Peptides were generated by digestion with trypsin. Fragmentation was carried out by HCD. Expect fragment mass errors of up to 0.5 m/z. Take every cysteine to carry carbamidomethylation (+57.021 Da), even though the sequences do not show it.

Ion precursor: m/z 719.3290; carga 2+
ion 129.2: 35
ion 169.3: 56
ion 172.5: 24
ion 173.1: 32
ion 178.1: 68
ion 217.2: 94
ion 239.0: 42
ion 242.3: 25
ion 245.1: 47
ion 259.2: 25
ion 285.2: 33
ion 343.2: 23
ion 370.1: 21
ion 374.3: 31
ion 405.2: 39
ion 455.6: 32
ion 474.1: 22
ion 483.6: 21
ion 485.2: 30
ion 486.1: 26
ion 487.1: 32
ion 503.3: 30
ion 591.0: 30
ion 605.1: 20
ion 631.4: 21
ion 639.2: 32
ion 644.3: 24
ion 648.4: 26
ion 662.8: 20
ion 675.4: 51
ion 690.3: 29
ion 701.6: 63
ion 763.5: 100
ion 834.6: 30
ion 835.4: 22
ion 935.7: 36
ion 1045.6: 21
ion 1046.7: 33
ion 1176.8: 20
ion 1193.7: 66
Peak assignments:
405.2 → y4
648.4 → y7 +GSV
763.5 → y8 +D
834.6 → y9 +A
935.7 → y10 +T
1193.7 → y12 +EE
662.8 → y13 2+ +M
245.1 → b2 +LM
374.3 → b3 +E
503.3 → b4 +E
675.4 → b6 +TA
129.2 → y1-H2O
631.4 → y7-NH3
485.2 → b4-H2O
217.2 → a2
Sequences that fit:
- LMEETADGSVGSNK	0.99
Molecular formula: C57H96N16O25S
Share of listed intensity explained: 46%
Bond coverage: 8 of 13
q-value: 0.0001
Order not fixed by the main ion series: G8-V10, G11-K14